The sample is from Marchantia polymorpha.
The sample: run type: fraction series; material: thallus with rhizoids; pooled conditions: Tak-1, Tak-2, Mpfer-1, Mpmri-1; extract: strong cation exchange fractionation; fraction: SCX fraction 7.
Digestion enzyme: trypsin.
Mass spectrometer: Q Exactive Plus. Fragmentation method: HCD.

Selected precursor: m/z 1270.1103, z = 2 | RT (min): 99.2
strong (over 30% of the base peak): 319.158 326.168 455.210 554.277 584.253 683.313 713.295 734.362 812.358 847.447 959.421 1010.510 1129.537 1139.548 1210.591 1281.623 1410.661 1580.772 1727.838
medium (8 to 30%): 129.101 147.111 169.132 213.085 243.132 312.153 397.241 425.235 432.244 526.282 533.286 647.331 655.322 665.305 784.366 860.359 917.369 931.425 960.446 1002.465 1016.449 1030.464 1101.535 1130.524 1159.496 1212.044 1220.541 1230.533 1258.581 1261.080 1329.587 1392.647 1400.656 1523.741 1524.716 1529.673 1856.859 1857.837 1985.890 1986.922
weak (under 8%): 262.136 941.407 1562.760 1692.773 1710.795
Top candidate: VPDLEEEFGIEAAEYLSNTIGDK - high
Mods: none
Elemental formula: C112H171N25O42
Calculated monoisotopic mass: 2538.2013 Da
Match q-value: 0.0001
Protein match: Ribonuclease (AXG93_1027s1120, A0A176W327)
Residues: 865-887
Organism: Marchantia polymorpha
Measured neutral mass: 2538.206 Da
Order not shown by the fragments: P2-D3
Marked peaks:
| m/z | ion |
|---|---|
| 129.10 | y1-H2O |
| 147.11 | y1 |
| 169.13 | a2 |
| 213.09 | int(PD) |
| 243.13 | int(LE) |
| 262.14 | y2 |
| 312.15 | b3 |
| 319.16 | y3 |
| 326.17 | int(PDL) |
| 397.24 | a4 |
| 425.24 | b4 |
| 432.24 | y4 |
| 455.21 | int(PDLE) |
| 526.28 | a5 |
| 533.29 | y5 |
| 554.28 | b5 |
| 584.25 | int(PDLEE) |
| 647.33 | y6 |
| 655.32 | a6 |
| 665.31 | b6-H2O |
| 683.31 | b6 |
| 713.30 | int(PDLEEE) |
| 734.36 | y7 |
| 784.37 | a7 |
| 812.36 | b7 |
| 847.45 | y8 |
| 941.41 | b8-H2O |
| 959.42 | b8 |
| 1010.51 | y9 |
| 1016.45 | b9 |
| 1101.54 | a10 |
| 1129.54 | b10 |
| 1139.55 | y10 |
| 1210.59 | y11 |
| 1212.04 | y22-NH3++ |
| 1220.54 | y22++ |
| 1258.58 | b11 |
| 1261.08 | parent-H2O++ |
| 1281.62 | y12 |
| 1329.59 | b12 |
| 1392.65 | y13-H2O |
| 1400.66 | b13 |
| 1410.66 | y13 |
| 1523.74 | y14 |
| 1529.67 | b14 |
| 1562.76 | y15-H2O |
| 1580.77 | y15 |
| 1692.77 | b15 |
| 1710.80 | y16-NH3 |
| 1727.84 | y16 |
| 1856.86 | y17 |
| 1985.89 | y18 |